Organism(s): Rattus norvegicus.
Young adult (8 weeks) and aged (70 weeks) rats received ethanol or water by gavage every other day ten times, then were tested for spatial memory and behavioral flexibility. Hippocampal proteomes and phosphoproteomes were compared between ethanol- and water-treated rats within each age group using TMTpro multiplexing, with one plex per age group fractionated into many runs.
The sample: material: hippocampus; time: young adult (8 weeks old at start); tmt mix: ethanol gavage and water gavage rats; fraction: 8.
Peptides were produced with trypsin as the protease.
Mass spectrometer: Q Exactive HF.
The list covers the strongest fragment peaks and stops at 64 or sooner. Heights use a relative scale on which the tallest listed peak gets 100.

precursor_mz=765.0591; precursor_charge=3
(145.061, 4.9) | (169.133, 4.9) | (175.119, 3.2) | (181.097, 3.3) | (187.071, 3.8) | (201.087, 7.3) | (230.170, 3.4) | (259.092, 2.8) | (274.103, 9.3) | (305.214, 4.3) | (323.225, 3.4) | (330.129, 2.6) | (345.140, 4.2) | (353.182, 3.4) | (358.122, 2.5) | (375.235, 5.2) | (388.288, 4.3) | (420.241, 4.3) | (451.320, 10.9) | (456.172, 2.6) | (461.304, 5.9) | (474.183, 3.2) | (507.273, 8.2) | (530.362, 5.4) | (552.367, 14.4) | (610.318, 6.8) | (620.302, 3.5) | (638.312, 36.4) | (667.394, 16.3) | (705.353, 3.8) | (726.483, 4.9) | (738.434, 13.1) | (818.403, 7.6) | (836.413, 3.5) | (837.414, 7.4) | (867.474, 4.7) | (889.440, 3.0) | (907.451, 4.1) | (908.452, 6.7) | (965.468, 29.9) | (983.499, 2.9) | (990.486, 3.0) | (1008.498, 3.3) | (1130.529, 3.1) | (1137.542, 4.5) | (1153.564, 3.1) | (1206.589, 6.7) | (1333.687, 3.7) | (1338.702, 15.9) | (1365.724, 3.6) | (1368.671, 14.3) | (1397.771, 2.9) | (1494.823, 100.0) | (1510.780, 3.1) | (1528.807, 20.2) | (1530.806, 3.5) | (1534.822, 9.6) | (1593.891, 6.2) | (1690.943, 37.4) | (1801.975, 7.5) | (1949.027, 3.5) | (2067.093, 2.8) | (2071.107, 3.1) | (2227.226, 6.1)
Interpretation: SGEAEEPVPK[TMTpro]PYSQDLSR [firm, 99%]
PTMs: a TMTpro tag on K10 | Monoisotopic mass: 2292.1558 Da | Precursor error: -0.2 ppm | Share of listed intensity explained: 47% | Protein: Protein bassoon (Bsn, O88778) | Protein's organism: Rattus norvegicus
Assignments: y1 (175.119), y3 (375.235), y6 (705.353), y6^2 (353.182), y8 (965.468), y9 (1397.771), y10 (1494.823), y11 (1593.891), y12 (1690.943), y14 (1949.027), b2 (145.061), b3 (274.103), b4 (345.140), b5 (474.183), y13-18 (1801.975), b5-18 (456.172), internal GE (187.071), internal EA (201.087), internal EE (259.092), internal EAE (330.129), internal PK[TMTpro] (530.362), internal PVPK[TMTpro] (726.483), whole tag (305.214)